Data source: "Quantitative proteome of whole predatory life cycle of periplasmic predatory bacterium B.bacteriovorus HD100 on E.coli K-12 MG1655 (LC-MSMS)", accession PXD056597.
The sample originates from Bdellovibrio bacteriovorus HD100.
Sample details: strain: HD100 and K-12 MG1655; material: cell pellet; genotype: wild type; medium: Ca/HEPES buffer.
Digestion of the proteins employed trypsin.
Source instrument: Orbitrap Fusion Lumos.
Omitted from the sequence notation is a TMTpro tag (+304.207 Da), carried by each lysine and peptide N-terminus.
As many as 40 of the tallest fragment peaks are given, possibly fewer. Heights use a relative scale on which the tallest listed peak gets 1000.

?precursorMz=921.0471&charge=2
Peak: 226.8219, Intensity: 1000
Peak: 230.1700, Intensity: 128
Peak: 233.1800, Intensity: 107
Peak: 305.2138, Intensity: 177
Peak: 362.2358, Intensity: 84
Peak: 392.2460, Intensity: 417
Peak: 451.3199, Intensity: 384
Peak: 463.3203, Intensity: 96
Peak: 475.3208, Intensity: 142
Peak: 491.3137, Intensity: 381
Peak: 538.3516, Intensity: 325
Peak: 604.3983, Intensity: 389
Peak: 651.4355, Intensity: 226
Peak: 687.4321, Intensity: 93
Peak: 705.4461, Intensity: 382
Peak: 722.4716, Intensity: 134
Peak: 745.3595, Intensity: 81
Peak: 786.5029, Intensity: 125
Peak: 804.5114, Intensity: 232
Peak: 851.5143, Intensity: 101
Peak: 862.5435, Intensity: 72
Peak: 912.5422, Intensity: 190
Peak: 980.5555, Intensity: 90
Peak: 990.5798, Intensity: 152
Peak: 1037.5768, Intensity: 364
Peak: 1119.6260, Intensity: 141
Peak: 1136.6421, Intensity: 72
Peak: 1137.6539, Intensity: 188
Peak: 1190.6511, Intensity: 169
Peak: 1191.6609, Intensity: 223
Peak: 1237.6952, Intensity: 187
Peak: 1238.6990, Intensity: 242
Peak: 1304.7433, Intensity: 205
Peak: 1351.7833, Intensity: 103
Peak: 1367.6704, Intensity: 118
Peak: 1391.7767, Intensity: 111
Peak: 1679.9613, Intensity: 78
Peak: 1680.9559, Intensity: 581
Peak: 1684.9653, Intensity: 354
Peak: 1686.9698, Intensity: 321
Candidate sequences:
  SVLTVGEEALSK, almost certain, 99%
Modifications: only the fixed ones | Elemental formula: C69[13C]14H143N15[15N]4O26 | Monoisotopic mass: 1840.0803 Da | Error: -0.3 ppm | Intensity explained: 57% | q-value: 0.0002 | Source protein: Type 2 DNA topoisomerase 6 subunit B (top6B, Q6MJB6) | Position in protein: 315-326 | Neutral mass: 1840.080 Da
Annotated peaks:
ion	m/z
y1	451.32
y2	538.35
y3	651.44
y4	722.47
y5	851.51
y6	980.56
y7	1037.58
y8	1136.64
y9	1237.70
b1	392.25
b2	491.31
b3	604.40
b4	705.45
b5	804.51
b7	990.58
b8	1119.63
b9	1190.65
b4-H2O	687.43
b5-H2O	786.50
a2	463.32
whole tag	305.21
b9 isotope	1191.66
y9 isotope	1238.70